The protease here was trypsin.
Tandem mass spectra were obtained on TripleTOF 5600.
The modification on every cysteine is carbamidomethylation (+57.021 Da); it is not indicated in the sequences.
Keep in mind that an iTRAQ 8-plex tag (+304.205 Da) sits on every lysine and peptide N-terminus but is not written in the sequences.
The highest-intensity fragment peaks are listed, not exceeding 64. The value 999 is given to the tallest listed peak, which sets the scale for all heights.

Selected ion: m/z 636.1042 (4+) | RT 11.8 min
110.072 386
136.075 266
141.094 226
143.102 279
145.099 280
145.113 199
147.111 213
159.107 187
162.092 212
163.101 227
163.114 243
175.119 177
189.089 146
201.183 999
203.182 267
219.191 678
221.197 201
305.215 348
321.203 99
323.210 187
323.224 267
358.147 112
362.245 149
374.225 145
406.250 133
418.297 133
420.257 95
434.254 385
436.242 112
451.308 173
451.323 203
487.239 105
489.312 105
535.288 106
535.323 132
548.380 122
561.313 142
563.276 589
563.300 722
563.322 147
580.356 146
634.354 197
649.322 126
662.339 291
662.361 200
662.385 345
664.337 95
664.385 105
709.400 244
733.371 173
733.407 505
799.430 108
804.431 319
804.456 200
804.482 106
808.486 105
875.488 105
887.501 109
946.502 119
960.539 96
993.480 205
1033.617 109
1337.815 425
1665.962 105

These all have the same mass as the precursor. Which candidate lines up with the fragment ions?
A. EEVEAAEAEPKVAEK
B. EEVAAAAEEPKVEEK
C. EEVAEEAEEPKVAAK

Choose B, EEVAAAAEEPKVEEK. Matched b and y ions by option: 5 for A, 12 for B and 5 for C.

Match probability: 0.99
Peak labels:
  434.254 b1
  451.323 y1
  563.300 b2
  580.356 y2
  662.361 b3
  709.400 y3
  733.407 b4
  804.431 b5
  808.486 y4
  875.488 b6
  946.502 b7
  1337.815 y6